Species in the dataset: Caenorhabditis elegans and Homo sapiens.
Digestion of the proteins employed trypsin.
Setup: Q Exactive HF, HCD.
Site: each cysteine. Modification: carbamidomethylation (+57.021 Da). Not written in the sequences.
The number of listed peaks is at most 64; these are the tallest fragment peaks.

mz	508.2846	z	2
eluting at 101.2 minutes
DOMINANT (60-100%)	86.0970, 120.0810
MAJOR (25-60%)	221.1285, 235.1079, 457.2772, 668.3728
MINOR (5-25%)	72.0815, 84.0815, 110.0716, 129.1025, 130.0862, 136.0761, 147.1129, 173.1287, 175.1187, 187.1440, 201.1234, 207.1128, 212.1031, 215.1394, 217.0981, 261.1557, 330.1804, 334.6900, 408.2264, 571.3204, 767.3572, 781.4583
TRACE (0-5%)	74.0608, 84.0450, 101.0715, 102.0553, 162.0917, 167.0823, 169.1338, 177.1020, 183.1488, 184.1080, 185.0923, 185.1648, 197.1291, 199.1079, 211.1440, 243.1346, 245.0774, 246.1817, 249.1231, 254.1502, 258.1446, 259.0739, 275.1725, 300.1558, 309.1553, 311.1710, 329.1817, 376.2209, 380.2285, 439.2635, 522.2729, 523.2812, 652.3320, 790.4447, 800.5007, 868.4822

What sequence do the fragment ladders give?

Taking the precursor at m/z 508.2846 with its charge of 2+, we get a neutral mass of 1014.555 Da.

y ions in order from the C-terminus, measured from water plus a proton (19.018):
y1 147.1129: +128.0951 = K
y(n) 261.1557: +114.0428 = perhaps N, or G + G
y(n) 457.2772: +196.1215 = a gap that may be P + V (this step gives no order)
y(n) 571.3204: +114.0432 = N
y(n) 668.3728: +97.0524 = P
y(n) 781.4583: +113.0855 = L/I
y(n) 868.4822: +87.0239 = S
Delta (MH+ - last y): 147.08 = F

Putting the steps together: FSLPN[196.1215][114.0428]K. This is not a full sequence. Read L as L or I.

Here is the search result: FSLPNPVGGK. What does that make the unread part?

The gap of 196.1215 is PV, calculated 196.121.
The gap of 114.0428 is GG, calculated 114.043.
The peptide's calculated mass is 1014.550 Da.

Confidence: almost certain
Identified fragments:
147.11 y1
261.16 y3
457.28 y5
571.32 y6
668.37 y7
334.69 y7++
781.46 y8
868.48 y9
235.11 b2
129.10 y1-H2O
130.09 y1-NH3
217.10 b2-H2O
330.18 b3-H2O
207.11 a2
169.13 internal PV-CO
173.13 internal SL-CO
183.15 internal LP-CO
184.11 internal PN-CO
197.13 internal PV
201.12 internal SL
211.14 internal LP
212.10 internal PN
254.15 internal PVG
309.16 internal PNP
311.17 internal NPV
408.23 internal PNPV
72.08 immonium V
84.08 immonium K-NH3
86.10 immonium L/I
120.08 immonium F